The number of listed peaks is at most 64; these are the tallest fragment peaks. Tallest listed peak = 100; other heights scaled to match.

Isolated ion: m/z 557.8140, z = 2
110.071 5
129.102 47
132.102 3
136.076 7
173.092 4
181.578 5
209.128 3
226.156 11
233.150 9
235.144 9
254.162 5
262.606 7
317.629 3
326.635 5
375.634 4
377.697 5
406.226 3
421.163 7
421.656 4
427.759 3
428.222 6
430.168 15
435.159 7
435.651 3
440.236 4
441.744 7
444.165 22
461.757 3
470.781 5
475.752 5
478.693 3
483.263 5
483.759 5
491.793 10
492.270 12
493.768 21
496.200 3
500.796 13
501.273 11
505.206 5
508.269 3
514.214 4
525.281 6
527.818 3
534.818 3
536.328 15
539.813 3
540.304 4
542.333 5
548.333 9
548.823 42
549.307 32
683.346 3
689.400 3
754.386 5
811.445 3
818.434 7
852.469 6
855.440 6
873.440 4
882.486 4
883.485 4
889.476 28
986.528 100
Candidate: KPAERTQATL
Confidence: 99%
Could also be: none in contention
Modifications: none
Elemental formula: C47H83N15O16
Share of listed intensity explained: 43%
Bonds covered: 7 of 9
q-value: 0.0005
Source protein: Vacuolar protein sorting-associated protein 18 homolog (VPS18, Q9P253)
Residues whose order the peaks leave open: R5-Q7
Ion assignments: 986.528 -> y9+, 549.307 -> prec-NH3++, 889.476 -> y8+, 493.768 -> y9++, 492.270 -> b9++, 226.156 -> b2+, 233.150 -> y2+, 441.744 -> b8++, 818.434 -> y7+, 483.759 -> b9-NH3++, 483.263 -> b9-H2O++, 883.485 -> b8+ iso1, 173.092 -> AT internal, 882.486 -> b8+, 683.346 -> PAERTQ internal, 209.128 -> b2-NH3+, 406.226 -> b7++, 811.445 -> b7+, 689.400 -> y6+, 132.102 -> y1+

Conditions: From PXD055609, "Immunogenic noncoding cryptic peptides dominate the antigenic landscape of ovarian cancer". The sample derives from Homo sapiens. Sample details: clinical group: metastatic ovarian cancer; extract: HLA class I immunopeptidome. Note that the peptides were measured with no protease digestion. Mass spectrometer: Orbitrap Eclipse. Fragmentation method: HCD.